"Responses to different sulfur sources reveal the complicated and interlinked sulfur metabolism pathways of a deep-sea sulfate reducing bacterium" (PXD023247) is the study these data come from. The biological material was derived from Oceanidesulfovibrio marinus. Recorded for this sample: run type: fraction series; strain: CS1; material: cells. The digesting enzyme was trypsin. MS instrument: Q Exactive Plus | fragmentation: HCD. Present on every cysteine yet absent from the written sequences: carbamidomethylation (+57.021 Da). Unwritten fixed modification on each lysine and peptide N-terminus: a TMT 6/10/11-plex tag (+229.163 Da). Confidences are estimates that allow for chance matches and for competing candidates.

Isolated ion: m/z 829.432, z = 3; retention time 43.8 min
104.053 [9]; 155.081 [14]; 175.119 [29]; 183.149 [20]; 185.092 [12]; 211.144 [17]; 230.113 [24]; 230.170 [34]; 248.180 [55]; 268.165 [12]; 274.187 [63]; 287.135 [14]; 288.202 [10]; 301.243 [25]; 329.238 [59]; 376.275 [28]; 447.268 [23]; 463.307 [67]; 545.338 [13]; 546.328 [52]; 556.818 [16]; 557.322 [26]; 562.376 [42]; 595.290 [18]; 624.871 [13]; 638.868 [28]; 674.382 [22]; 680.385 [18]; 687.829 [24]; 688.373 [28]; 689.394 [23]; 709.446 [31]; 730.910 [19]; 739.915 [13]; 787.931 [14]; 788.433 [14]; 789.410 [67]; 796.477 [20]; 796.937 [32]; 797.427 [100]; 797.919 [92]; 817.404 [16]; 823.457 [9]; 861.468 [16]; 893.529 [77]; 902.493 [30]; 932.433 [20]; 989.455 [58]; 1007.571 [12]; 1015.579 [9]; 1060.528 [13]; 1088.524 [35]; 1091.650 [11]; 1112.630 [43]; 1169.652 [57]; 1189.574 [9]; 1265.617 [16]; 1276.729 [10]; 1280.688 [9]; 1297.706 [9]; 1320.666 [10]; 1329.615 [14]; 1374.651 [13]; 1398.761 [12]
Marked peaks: 175.12: y_1 +R | 288.20: y_2 +I | 545.34: y_5 +SAV | 674.38: y_6 +E | 789.41: y_7 +D | 902.49: y_8 +I | 1015.58: y_9 +L | 1112.63: y_10 +P | 556.82: y_10²⁺ | 1169.65: y_11 +G | 1297.71: y_12 +Q | 1398.76: y_13 +T | 329.24: b_1 +V | 557.32: b_4 +GNG | 817.40: b_6 +ME | 932.43: b_7 +D | 989.46: b_8 +G | 1088.52: b_9 +V | 1189.57: b_10 +T | 1374.65: b_12 +QG | 1280.69: y_12-NH3 | 301.24: a_1 | 1060.53: a_9 | 268.17: internal-GPL | 287.14: internal-TQG | 104.05: immonium M | 230.17: cleaved tag
Proposed peptide: VGNGMEDGVTQGPLIDESAVIR
Confidence: secure
Other contenders: none in contention
Modifications: only the fixed ones
Elemental formula: C102[13C]4H177N28[15N]O37S
Monoisotopic mass: 2485.2685 Da
Explained intensity: 38%
Bonds covered: 16 of 21
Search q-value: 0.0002
Protein's organism: Oceanidesulfovibrio marinus
Stretches of unproven order: G2-G4, M5-E6, S18-V20